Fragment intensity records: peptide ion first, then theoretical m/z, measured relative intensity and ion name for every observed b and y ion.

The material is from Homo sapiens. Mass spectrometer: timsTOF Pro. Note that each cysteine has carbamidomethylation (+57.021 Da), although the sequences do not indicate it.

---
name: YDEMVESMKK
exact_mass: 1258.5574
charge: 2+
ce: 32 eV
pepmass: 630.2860
masses: [279.098, 622.323, 852.432, 493.280, 408.140, 1096.501, 721.391, 981.474]
heights: [100, 97, 78, 67, 46, 42, 29, 27]
assignment: ["b2", "y5", "y7", "y4", "b3", "y9", "y6", "y8"]

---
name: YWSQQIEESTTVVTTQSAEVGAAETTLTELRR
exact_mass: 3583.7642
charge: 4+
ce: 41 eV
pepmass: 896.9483
masses: [708.894, 916.479, 1116.595, 659.360, 967.003, 350.150, 444.304, 693.299, 806.383, 1067.061, 1317.712, 773.415, 852.450, 1017.527, 808.934, 935.426, 437.182, 1252.548, 1167.119, 787.478]
heights: [100, 72, 56, 54, 53, 51, 50, 50, 49, 47, 45, 43, 42, 41, 38, 36, 34, 33, 20, 18]
assignment: ["y13^2+", "y17^2+", "y21^2+", "y12^2+", "y18^2+", "b2", "y3", "b5", "b6", "y20^2+", "y12", "y14^2+", "y16^2+", "y19^2+", "y15^2+", "b7", "b3", "b10", "y22^2+", "y6"]

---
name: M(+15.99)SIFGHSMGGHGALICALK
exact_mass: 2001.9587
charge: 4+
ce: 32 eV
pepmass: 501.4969
masses: [717.433, 604.349, 491.265, 982.550, 845.491, 552.249, 260.197, 345.157, 331.234, 788.470, 608.255]
heights: [100, 60, 51, 35, 34, 34, 28, 27, 23, 22, 19]
assignment: ["y6", "y5", "y4", "y9", "y8", "b5", "y2", "b6^2+", "y3", "y7", "b12^2+"]

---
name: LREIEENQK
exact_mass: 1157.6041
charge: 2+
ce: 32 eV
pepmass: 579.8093
masses: [512.319, 518.257, 647.299, 770.404, 641.362, 1012.506, 884.447]
heights: [100, 86, 73, 69, 59, 39, 30]
assignment: ["b4", "y4", "y5", "b6", "b5", "b8", "b7"]

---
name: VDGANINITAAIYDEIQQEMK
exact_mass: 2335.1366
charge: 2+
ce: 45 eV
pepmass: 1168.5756
masses: [535.254, 898.463, 1040.537, 797.415, 1296.614, 663.313, 1020.467, 684.331, 457.204, 1652.820, 570.288, 1183.530, 1431.711, 1367.651, 1153.621]
heights: [100, 98, 79, 78, 74, 72, 70, 66, 58, 54, 51, 47, 45, 40, 21]
assignment: ["y4", "b9", "b11", "b8", "y10", "y5", "y8", "b7", "b5", "y14", "b6", "y9", "b14", "y11", "b12"]

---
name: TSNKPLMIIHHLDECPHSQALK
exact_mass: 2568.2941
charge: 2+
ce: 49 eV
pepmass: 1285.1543
masses: [780.436, 546.325, 1069.510, 1297.620, 1184.536, 1571.738, 1500.799]
heights: [100, 89, 71, 43, 40, 23, 10]
assignment: ["y7", "y5", "y9", "y11", "y10", "y13", "b13"]

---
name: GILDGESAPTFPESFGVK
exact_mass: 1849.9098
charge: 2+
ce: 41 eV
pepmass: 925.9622
masses: [763.398, 1108.567, 743.357, 1011.515, 1088.526, 672.320, 399.224, 585.288, 910.467, 1266.636, 941.457, 1179.604, 1567.728, 666.346, 1452.701]
heights: [100, 55, 55, 48, 48, 43, 39, 37, 37, 31, 27, 26, 26, 20, 9]
assignment: ["y7", "y10", "b8", "y9", "b11", "b7", "b4", "b6", "y8", "y12", "b10", "y11", "y15", "y6", "y14"]

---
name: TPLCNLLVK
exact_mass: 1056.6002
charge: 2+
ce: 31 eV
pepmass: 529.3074
masses: [859.507, 699.349, 312.192, 956.560, 472.349, 586.265, 746.423]
heights: [100, 88, 60, 54, 47, 38, 34]
assignment: ["y7", "b6", "b3", "y8", "y4", "b5", "y6"]

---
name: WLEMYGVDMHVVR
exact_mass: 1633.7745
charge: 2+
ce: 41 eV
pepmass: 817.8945
masses: [912.472, 1075.535, 274.187, 641.355, 560.254, 429.213, 1206.576, 1335.618, 510.315, 780.339, 855.451, 373.256, 300.171, 723.317, 1448.703, 879.407, 756.382]
heights: [100, 60, 56, 56, 53, 50, 49, 48, 45, 44, 44, 42, 40, 29, 29, 27, 25]
assignment: ["y8", "y9", "y2", "y5", "b4", "b3", "y10", "y11", "y4", "b6", "y7", "y3", "b2", "b5", "y12", "b7", "y6"]

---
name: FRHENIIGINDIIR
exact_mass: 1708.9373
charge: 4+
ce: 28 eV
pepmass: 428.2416
masses: [684.321, 441.236, 630.357, 401.287, 768.420, 570.278, 304.177, 484.259, 516.314, 288.203, 800.462, 655.336, 399.206, 797.405, 967.511, 635.362, 342.664]
heights: [100, 58, 52, 51, 47, 46, 44, 44, 40, 36, 36, 35, 33, 31, 31, 29, 25]
assignment: ["b5", "b3", "y5", "y3", "b13^2+", "b4", "b2", "b8^2+", "y4", "y2", "y7", "b11^2+", "b6^2+", "b6", "b8", "y11^2+", "b5^2+"]

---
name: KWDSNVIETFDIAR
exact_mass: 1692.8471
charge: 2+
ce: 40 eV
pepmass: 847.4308
masses: [359.240, 1335.622, 851.426, 621.336, 964.510, 1264.653, 972.479, 1063.578]
heights: [100, 81, 64, 41, 39, 33, 31, 22]
assignment: ["y3", "b11", "y7", "y5", "y8", "y11", "b8", "y9"]

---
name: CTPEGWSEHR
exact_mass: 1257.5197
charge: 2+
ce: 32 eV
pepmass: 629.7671
masses: [731.282, 312.178, 771.353, 997.449, 528.253, 900.396, 714.332]
heights: [100, 68, 68, 61, 47, 45, 35]
assignment: ["b6", "y2", "y6", "y8", "y4", "y7", "y5"]